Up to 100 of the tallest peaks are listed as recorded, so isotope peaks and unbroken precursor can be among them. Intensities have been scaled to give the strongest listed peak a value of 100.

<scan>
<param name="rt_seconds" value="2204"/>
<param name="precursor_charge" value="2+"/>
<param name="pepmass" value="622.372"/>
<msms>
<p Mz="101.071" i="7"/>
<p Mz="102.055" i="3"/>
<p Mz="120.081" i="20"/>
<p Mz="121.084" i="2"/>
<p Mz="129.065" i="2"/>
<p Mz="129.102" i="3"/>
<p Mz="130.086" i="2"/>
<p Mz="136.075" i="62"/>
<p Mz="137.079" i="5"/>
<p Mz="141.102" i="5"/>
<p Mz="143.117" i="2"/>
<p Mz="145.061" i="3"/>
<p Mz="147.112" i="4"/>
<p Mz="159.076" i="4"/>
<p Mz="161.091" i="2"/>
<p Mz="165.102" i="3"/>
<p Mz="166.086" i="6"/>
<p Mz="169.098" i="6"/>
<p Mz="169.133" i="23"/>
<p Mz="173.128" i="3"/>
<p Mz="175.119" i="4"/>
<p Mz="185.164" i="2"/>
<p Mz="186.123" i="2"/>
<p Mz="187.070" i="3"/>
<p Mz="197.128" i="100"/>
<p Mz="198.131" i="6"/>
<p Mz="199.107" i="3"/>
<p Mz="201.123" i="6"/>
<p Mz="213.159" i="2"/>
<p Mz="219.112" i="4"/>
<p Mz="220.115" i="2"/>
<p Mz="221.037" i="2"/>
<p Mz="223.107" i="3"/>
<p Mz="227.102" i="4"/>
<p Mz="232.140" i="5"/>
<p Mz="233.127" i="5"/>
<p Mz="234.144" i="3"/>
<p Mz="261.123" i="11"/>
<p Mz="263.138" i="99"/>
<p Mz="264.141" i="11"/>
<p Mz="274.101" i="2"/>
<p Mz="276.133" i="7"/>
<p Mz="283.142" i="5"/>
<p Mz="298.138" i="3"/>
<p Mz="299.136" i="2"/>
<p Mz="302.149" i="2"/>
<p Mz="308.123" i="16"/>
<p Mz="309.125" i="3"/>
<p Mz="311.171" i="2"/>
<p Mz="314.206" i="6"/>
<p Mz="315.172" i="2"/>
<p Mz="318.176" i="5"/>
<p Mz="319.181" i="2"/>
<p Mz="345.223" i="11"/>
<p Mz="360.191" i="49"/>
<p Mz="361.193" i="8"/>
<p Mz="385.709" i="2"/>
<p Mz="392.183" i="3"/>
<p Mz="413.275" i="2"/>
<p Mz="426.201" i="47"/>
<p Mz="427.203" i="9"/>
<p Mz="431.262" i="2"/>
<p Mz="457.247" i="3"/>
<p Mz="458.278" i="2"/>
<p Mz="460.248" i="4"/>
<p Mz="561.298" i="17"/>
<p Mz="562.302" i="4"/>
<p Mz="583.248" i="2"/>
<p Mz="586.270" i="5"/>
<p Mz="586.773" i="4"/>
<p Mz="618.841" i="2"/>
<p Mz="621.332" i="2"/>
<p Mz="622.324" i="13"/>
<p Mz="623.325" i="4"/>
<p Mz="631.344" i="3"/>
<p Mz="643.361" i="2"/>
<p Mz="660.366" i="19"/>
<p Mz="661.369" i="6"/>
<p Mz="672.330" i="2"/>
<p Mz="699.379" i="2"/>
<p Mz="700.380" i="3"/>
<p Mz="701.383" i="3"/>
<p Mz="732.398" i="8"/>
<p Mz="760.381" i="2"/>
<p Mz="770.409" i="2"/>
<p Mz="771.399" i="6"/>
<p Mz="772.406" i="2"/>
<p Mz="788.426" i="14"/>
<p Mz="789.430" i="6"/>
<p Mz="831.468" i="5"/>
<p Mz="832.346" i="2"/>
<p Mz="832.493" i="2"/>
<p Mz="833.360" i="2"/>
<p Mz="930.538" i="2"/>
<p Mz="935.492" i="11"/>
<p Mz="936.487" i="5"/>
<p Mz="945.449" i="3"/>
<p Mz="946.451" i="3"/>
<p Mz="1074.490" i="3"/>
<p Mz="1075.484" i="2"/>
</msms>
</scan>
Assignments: y1+ +R = 175.119 | y2+ +G = 232.140 | y3+ +L = 345.223 | y8+ = 732.398 | y9+ +V = 831.468 | y10+ +V = 930.538 | b2+ +SI = 201.123 | b3+ +L = 314.206 | b4+ +V = 413.275 | a2+ = 173.128
Top hit: SILVVGATGTLGR, probability 0.65
Measured neutral mass: 1242.729 Da

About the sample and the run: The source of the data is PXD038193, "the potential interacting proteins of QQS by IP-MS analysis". The origin of the sample is Arabidopsis thaliana. The study looks for proteins that interact with QQS in Arabidopsis anthers at flower stages 12-15. Anthers from plants overexpressing tagged QQS (35S:QQS-Flag or 35S:QQS-GFP) and from wild type were immunoprecipitated with anti-FLAG or anti-GFP and analysed by MS. Wild type serves as the background control for each tag. Sample details: material: anthers; time: flower stage 12-15; genotype: QQS overexpression (35S:QQS-GFP); extract: anti-GFP immunoprecipitation. The sample was digested using trypsin. Acquisition: HCD on LTQ.